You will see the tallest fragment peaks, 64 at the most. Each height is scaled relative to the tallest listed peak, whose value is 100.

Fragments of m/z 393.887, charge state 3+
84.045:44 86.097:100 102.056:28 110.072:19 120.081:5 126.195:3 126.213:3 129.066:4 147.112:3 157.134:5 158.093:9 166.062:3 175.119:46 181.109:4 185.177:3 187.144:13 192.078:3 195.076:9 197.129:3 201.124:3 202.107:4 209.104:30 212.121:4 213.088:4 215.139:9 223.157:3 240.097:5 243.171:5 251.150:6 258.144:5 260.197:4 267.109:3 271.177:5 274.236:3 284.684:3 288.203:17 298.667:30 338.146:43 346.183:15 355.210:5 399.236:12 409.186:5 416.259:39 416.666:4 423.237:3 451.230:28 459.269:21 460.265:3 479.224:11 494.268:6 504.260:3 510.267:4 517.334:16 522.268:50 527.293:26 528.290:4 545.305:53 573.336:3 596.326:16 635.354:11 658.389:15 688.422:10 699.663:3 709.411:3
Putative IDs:
- AHEIALEQLR [0.99]
Theoretical neutral mass: 1178.6408 Da
Share of listed intensity explained: 69%
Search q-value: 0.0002
Order not shown by the fragments: A1-H2
Marked peaks: E-H2O immonium 84.05; L/I immonium 86.10; E immonium 102.06; H immonium 110.07; y1-NH3 158.09; y1 175.12; a2 181.11; b2 209.10; int(HE) 267.11; y2-NH3 271.18; y2 288.20; b3 338.15; y3-NH3 399.24; y3 416.26; a4 423.24; b4 451.23; b9-H2O^2 494.27; b5-H2O 504.26; b5 522.27; y4-H2O 527.29; y4 545.31; b6 635.35; y5 658.39
Probable second peptide in the scan: EETLIHIGNR (3+, m/z 394.55): y3 346.18; y4 459.27; y5 596.33; y6 709.41

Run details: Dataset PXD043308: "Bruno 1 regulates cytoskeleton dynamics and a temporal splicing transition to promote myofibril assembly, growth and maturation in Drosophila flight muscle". The material is from Drosophila melanogaster. Experimental condition: material: flight muscle. The protein sample was treated with trypsin for digestion. Peptides were fragmented with HCD and the spectra were recorded on Q Exactive HF.